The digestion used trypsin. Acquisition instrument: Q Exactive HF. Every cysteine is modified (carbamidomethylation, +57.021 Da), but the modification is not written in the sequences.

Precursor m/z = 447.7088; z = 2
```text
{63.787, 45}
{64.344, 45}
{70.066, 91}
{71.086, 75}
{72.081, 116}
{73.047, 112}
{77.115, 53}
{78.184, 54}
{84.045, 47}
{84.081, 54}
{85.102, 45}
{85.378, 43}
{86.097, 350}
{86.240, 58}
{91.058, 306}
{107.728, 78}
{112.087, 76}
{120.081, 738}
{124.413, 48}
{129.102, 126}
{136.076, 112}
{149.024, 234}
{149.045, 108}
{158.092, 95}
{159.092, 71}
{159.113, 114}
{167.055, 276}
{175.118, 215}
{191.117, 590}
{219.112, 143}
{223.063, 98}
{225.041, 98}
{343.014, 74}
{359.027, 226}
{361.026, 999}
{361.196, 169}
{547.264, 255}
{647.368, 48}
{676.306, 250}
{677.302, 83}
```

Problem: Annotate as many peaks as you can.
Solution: 120.081 -> imm(F) | 191.117 -> a2+ | 547.264 -> y4+ | 676.306 -> y5+ | 175.118 -> y1+ | 361.196 -> y2+ | 219.112 -> b2+ | 158.092 -> y1-NH3+ | 112.087 -> imm(R-NH3) | 159.092 -> imm(W) | 84.045 -> imm(E-H2O)

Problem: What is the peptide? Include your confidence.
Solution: AFEGEWR
Estimated probability: 0.95
Competing matches: nothing close

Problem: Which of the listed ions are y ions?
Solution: y1, y2, y4 and y5.

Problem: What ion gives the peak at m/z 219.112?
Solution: The signal at m/z 219.112 corresponds to b2+, namely the first 2 residues (AF), charge 1+.